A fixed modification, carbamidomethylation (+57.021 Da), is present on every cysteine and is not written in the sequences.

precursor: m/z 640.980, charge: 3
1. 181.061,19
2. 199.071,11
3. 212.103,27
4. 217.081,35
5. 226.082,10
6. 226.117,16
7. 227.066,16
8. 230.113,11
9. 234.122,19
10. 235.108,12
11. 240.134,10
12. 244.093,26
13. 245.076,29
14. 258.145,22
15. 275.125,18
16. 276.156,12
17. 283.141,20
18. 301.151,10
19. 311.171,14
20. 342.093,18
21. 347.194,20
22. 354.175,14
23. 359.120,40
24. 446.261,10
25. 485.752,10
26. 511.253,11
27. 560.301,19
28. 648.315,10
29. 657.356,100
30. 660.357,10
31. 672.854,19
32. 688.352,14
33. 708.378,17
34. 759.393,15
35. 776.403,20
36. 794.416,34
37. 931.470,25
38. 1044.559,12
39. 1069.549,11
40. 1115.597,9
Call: DQN[Deamidated]FAGATAIHHPNVAEK
Conf.: good, 95%
Modified residues: deamidation on N3; Calculated mass: 1919.9126 Da; Bonds covered: 13 of 17; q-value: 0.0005; Precursor neutral mass: 1919.918 Da
Peaks accounted for: 276.156: y(2) +EK, 347.194: y(3) +A, 446.261: y(4) +V, 560.301: y(5) +N, 657.356: y(6) +P, 794.416: y(7) +H, 931.470: y(8) +H, 1044.559: y(9) +I, 1115.597: y(10) +A, 672.854: y(13)^2 +GAT, 708.378: y(14)^2 +A, 244.093: b(2) +DQ, 359.120: b(3) +N[Deamidated], 258.145: y(2)-H2O, 776.403: y(7)-H2O, 226.082: b(2)-H2O, 227.066: b(2)-NH3, 342.093: b(3)-NH3, 212.103: PN internal, 230.113: GAT internal, 275.125: HH internal, 301.151: AGAT internal, 311.171: PNV internal, 511.253: PNVAE internal

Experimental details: Enzyme: trypsin. Acquisition details: instrument Q Exactive, fragmentation HCD.